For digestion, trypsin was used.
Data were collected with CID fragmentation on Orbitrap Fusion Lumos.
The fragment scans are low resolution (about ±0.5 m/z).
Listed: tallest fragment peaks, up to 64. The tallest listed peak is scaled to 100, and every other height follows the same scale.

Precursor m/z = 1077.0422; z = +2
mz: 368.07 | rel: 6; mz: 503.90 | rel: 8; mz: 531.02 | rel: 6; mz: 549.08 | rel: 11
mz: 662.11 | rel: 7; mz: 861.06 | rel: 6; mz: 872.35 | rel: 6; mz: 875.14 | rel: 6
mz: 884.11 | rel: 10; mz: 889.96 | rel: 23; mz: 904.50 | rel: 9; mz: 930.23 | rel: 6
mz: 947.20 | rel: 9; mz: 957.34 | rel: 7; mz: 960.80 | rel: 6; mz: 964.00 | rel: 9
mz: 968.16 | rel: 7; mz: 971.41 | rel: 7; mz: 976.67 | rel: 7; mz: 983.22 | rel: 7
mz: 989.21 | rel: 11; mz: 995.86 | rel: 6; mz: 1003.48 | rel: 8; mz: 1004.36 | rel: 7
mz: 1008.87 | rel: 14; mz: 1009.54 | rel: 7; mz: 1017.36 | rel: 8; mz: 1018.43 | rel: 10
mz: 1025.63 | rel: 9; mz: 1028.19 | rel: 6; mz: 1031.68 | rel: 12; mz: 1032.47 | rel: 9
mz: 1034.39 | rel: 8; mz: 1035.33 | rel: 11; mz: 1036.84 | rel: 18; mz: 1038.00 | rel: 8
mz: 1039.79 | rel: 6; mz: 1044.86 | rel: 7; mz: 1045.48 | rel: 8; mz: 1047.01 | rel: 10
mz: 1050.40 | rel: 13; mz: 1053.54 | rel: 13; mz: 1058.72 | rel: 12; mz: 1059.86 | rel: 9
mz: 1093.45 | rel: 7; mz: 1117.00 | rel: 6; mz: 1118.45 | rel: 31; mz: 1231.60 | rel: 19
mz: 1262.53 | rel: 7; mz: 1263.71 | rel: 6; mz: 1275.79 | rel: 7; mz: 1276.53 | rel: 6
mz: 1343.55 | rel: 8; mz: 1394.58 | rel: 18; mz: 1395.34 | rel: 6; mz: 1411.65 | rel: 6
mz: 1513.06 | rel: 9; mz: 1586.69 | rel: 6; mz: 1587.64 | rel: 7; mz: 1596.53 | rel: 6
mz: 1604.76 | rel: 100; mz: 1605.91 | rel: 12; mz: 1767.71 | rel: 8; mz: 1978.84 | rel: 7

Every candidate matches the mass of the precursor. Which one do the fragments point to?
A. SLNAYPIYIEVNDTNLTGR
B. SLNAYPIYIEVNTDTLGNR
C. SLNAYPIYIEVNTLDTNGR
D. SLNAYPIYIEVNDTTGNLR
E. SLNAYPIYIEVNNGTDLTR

Option: E; peptide: SLNAYPIYIEVNNGTDLTR. For the b and y ions, the match counts are 13 for A, 13 for B, 13 for C, 13 for D and 15 for E.

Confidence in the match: firm, 99%
Annotation: y4 at 503.90; y6 +GT at 662.11; y9 +VNN at 989.21; y10 +E at 1118.45; y11 +I at 1231.60; y12 +Y at 1394.58; y14 +PI at 1604.76; y15 +Y at 1767.71; b5 at 549.08; b9 at 1035.33; b18 at 1978.84; y8-H2O at 872.35; y9-H2O at 971.41; y14-H2O at 1586.69; y14-NH3 at 1587.64; b4-H2O at 368.07; b5-H2O at 531.02; b8-H2O at 904.50; b9-H2O at 1017.36; b9-NH3 at 1018.43; y14 13C at 1605.91